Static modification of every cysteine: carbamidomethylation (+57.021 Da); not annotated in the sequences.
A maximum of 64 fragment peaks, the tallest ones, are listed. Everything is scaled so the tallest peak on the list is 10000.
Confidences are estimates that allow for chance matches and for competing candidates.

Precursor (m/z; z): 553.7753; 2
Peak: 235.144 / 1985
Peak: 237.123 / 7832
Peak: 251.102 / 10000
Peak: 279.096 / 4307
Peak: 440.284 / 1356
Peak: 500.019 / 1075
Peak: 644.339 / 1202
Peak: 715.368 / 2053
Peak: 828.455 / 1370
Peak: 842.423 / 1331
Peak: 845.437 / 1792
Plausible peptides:
- DYLANGPTQK - strong
Explained intensity: 55%
Bond coverage: 3 of 9
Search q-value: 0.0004
From protein: Insulinase family protein (PA0371, Q9I6C3)
Location: 387-396
Observed mass: 1105.536 Da
Stretches of unproven order: D1-Y2, N5-K10
Interpreted peaks:
mz,ion
644.34,y6
715.37,y7
828.46,y8
279.10,b2
251.10,a2

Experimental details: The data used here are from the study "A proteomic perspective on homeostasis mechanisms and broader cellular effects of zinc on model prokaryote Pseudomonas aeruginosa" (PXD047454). Sample from Pseudomonas aeruginosa PAO1. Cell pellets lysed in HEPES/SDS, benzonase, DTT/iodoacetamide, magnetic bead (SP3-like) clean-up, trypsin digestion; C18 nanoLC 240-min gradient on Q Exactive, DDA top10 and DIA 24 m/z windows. The sample: material: cells; medium: M9 minimal medium; time: 16 h (mid-log phase). Cleavage enzyme: trypsin. Measured on Q Exactive.